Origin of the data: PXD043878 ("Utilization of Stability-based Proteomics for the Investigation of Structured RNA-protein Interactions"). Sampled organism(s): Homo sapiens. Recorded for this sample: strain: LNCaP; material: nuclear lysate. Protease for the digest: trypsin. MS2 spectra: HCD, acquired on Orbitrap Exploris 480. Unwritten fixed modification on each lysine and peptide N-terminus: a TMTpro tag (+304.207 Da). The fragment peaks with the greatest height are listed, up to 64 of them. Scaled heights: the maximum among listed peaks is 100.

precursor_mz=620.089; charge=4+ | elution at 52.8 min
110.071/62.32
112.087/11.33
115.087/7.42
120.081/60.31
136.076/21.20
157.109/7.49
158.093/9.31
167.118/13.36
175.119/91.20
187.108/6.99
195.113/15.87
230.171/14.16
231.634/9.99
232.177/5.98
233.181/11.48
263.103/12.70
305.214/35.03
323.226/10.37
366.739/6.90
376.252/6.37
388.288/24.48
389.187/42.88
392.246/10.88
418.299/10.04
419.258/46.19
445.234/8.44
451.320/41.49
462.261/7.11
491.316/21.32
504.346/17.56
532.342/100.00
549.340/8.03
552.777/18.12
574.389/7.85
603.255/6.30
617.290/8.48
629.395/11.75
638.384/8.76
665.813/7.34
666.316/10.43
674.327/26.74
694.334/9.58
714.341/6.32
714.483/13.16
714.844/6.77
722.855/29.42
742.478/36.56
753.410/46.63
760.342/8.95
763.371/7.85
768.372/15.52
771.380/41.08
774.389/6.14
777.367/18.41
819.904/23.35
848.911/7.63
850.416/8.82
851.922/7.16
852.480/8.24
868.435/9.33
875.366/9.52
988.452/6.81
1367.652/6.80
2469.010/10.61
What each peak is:
- immonium R-NH3, 112.087
- immonium Y, 136.076
- y1-H2O+, 157.109
- y1-NH3+, 158.093
- PP-CO internal, 167.118
- y1+, 175.119
- PP internal, 195.113
- tag ion, 305.214
- b1+, 419.258
- a2+, 504.346
- b2+, 532.342
- y11-NH3++, 617.290
- b3+, 629.395
- y12-NH3++, 665.813
- y12-NH3++ isotope, 666.316
- y12++, 674.327
- y13-NH3++, 714.341
- a4+, 714.483
- y13-NH3++ isotope, 714.844
- y13++, 722.855
- b4+, 742.478
- y6+, 768.372
- y14++, 771.380
- y15++, 819.904
- y16++, 868.435
Matches:
- NLPLPPPPPPRGGDLMAYDR, 0.99
PTMs: only the fixed ones
Monoisotopic mass: 2476.3221 Da
Source protein: Heterogeneous nuclear ribonucleoprotein K (HNRNPK, P61978)
Location: 306-325